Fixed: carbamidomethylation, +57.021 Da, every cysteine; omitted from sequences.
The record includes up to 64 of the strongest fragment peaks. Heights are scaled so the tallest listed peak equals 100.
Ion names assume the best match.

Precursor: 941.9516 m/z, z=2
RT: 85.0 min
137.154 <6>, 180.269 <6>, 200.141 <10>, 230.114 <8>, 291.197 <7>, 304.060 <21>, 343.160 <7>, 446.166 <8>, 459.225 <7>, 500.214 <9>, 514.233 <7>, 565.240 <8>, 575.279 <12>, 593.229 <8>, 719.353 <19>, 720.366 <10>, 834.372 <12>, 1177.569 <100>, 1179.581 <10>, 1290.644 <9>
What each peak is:
719.353	y7
834.372	y8
1177.569	y11
1290.644	y12
446.166	b5
593.229	b6
565.240	a6
343.160	int VDAG
Call: MGGAEFLPFVDAGEESVK (very likely, 90%)
Intensity explained: 61%
Bond coverage: 5 of 17
Source protein: serine--tRNA ligase (TGME49_251690, A0A125YTP8)
Position in protein: 461-478
Neutral mass: 1881.889 Da
Order not shown by the fragments: M1-E5, P8-V10, A12-K18

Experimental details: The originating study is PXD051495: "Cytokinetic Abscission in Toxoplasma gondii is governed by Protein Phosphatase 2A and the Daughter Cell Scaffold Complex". This sample is of Toxoplasma gondii origin. Proteins were digested with trypsin. The mass spectrometer used for acquisition was Q Exactive HF.